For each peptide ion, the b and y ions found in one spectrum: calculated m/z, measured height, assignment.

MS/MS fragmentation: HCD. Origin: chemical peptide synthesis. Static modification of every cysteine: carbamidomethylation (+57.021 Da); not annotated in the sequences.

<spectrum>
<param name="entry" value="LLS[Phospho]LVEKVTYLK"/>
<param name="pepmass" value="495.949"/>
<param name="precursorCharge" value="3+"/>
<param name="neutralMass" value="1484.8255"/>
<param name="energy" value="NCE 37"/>
<peak_mz>147.113 227.175 260.197 394.174 423.260 490.295 524.308 546.837 623.376 751.471 880.514 979.582</peak_mz>
<y>100 21 51 8 31 21 73 8 52 57 98 35</y>
<label>"y1" "b2" "y2" "b3" "y3" "y8 2+" "y4" "y9 2+" "y5" "y6" "y7" "y8"</label>
</spectrum>

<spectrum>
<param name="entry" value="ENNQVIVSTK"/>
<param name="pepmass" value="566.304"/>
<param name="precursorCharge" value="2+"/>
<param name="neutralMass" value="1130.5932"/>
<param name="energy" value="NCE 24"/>
<peak_mz>147.113 244.093 248.160 335.193 358.136 434.261 444.761 486.194 501.783 547.345 585.263 646.413 698.347 774.472 797.415 888.515 1002.558</peak_mz>
<y>7 12 13 96 5 77 11 7 5 100 7 64 4 18 3 29 1</y>
<label>"y1" "b2" "y2" "y3" "b3" "y4" "y8 2+" "b4" "y9 2+" "y5" "b5" "y6" "b6" "y7" "b7" "y8" "y9"</label>
</spectrum>

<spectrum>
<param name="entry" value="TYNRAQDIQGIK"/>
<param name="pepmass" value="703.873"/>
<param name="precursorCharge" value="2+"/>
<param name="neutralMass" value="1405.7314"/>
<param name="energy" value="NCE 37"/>
<peak_mz>147.113 260.197 265.118 317.218 425.196 445.277 481.738 535.262 545.767 558.361 574.278 606.299 673.388 734.358 801.446 849.385 872.484 962.469 1090.528 1142.628 1147.549 1260.633</peak_mz>
<y>40 8 9 22 12 5 2 8 2 9 4 4 2 8 1 100 3 23 12 2 44 4</y>
<label>"y1" "y2" "b2" "y3" "b7 2+" "y4" "b8 2+" "b4" "b9 2+" "y5" "b10 2+" "b5" "y6" "b6" "y7" "b7" "y8" "b8" "b9" "y10" "b10" "b11"</label>
</spectrum>

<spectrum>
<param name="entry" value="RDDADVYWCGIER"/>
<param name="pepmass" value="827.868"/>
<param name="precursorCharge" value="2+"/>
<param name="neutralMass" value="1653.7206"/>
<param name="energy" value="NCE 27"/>
<peak_mz>175.119 272.135 387.162 573.226 672.295 835.358 983.440 1021.437 1082.509 1181.468 1268.573 1383.600 1480.616 1498.627</peak_mz>
<y>38 23 67 100 12 14 8 7 96 8 44 21 21 9</y>
<label>"y1" "b2" "b3" "b5" "b6" "b7" "y7" "b8" "y8" "b9" "y10" "y11" "b12" "y12"</label>
</spectrum>

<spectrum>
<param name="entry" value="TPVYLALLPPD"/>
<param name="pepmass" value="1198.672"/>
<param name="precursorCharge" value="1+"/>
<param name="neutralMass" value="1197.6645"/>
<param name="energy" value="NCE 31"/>
<peak_mz>199.108 231.098 298.176 328.150 461.239 574.324 645.361 758.445 871.529</peak_mz>
<y>3 17 16 65 20 27 100 73 14</y>
<label>"b2" "y2" "b3" "y3" "b4" "b5" "b6" "b7" "b8"</label>
</spectrum>

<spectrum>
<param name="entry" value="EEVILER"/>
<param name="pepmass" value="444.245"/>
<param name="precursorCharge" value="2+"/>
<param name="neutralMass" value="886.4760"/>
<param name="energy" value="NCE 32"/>
<peak_mz>175.119 259.092 265.668 304.162 358.161 417.246 530.330 629.398 758.441</peak_mz>
<y>30 20 3 24 3 100 77 44 4</y>
<label>"y1" "b2" "y4 2+" "y2" "b3" "y3" "y4" "y5" "y6"</label>
</spectrum>

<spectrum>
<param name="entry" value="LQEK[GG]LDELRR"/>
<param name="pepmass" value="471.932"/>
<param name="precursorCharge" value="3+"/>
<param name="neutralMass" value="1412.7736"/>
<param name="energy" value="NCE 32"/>
<peak_mz>175.119 222.656 242.150 287.177 344.690 371.193 401.233 444.304 522.301 573.347 586.823 613.330 650.852 688.374 801.458</peak_mz>
<y>10 8 11 14 3 1 6 3 21 9 100 2 62 2 1</y>
<label>"y1" "y3 2+" "b2" "y4 2+" "y5 2+" "b3" "y6 2+" "y3" "y7 2+" "y4" "y8 2+" "b4" "y9 2+" "y5" "y6"</label>
</spectrum>

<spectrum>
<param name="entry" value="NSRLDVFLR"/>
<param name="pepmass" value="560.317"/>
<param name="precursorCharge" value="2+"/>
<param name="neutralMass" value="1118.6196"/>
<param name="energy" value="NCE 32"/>
<peak_mz>175.119 202.082 288.203 343.185 358.183 416.719 435.271 459.780 471.267 473.261 503.296 534.340 586.294 649.367 685.363 762.451 832.431 945.515</peak_mz>
<y>88 10 7 2 13 2 16 7 3 1 10 100 100 32 32 36 46 31</y>
<label>"y1" "b2" "y2" "b6 2+" "b3" "b7 2+" "y3" "y7 2+" "b4" "b8 2+" "y8 2+" "y4" "b5" "y5" "b6" "y6" "b7" "b8"</label>
</spectrum>